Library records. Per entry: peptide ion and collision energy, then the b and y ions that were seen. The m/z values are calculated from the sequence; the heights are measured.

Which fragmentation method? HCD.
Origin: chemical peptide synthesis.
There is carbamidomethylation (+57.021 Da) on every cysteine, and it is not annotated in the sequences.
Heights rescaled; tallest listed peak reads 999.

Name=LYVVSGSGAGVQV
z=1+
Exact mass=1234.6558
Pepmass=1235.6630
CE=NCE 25
|peak_mz|norm. int.|Ion|
|---:|---:|---:|
|246.145|280|y_2|
|277.155|150|b_2|
|345.213|40|y_3|
|376.223|330|b_3|
|402.235|70|y_4|
|473.272|70|y_5|
|475.292|180|b_4|
|530.293|300|y_6|
|562.324|70|b_5|
|617.325|240|y_7|
|619.345|120|b_6|
|674.347|420|y_8|
|706.377|150|b_7|
|761.379|599|y_9|
|763.398|210|b_8|
|834.436|609|b_9|
|860.447|280|y_10|
|891.457|899|b_10|
|959.516|90|y_11|
|990.525|999|b_11|
|1118.584|370|b_12|

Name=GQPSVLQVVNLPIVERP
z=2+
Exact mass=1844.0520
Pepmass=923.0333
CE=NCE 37
|peak_mz|norm. int.|Ion|
|---:|---:|---:|
|116.071|20|y_1|
|186.087|380|b_2|
|272.172|270|y_2|
|283.140|30|b_3|
|370.172|40|b_4|
|401.214|120|y_3|
|469.241|70|b_5|
|500.283|130|y_4|
|582.325|60|b_6|
|613.367|100|y_5|
|710.420|869|y_6|
|809.452|30|b_8|
|823.504|260|y_7|
|937.547|629|y_8|
|1036.615|999|y_9|
|1135.683|769|y_10|
|1263.742|769|y_11|
|1376.826|689|y_12|
|1475.894|110|y_13|
|1562.927|70|y_14|
|1659.979|130|y_15|

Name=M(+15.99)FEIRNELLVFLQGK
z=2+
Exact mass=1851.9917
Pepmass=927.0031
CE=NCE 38
|peak_mz|norm. int.|Ion|
|---:|---:|---:|
|147.113|317|y_1|
|204.134|999|y_2|
|295.111|97|b_2|
|332.193|451|y_3|
|424.154|122|b_3|
|445.277|366|y_4|
|468.716|560|b_7++|
|525.258|560|b_8++|
|581.800|280|b_9++|
|592.345|341|y_5|
|691.414|110|y_6|
|693.339|49|b_5|
|936.424|390|b_7|
|1049.508|707|b_8|
|1162.593|682|b_9|
|1261.661|524|b_10|
|1408.729|256|b_11|
|1521.813|73|b_12|
|1558.895|110|y_13|

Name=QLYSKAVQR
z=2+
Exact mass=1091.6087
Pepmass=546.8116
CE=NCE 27
|peak_mz|norm. int.|Ion|
|---:|---:|---:|
|175.119|260|y_1|
|242.150|330|b_2|
|301.193|30|y_5++|
|303.178|90|y_2|
|344.709|70|y_6++|
|402.246|130|y_3|
|405.213|120|b_3|
|426.240|320|y_7++|
|473.283|420|y_4|
|482.782|190|y_8++|
|492.245|30|b_4|
|601.378|180|y_5|
|620.340|40|b_5|
|688.410|509|y_6|
|691.377|30|b_6|
|851.473|999|y_7|
|918.504|40|b_8|
|964.557|50|y_8|

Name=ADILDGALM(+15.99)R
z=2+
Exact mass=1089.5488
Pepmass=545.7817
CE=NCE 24
|peak_mz|norm. int.|Ion|
|---:|---:|---:|
|175.119|30|y_1|
|187.071|60|b_2|
|300.155|569|b_3|
|322.154|40|y_2|
|396.208|40|y_7++|
|413.239|130|b_4|
|435.238|70|y_3|
|452.750|140|y_8++|
|506.276|60|y_4|
|510.263|30|y_9++|
|528.266|70|b_5|
|563.297|400|y_5|
|585.288|10|b_6|
|656.325|30|b_7|
|678.324|999|y_6|
|791.408|649|y_7|
|904.492|80|y_8|
|1019.519|10|y_9|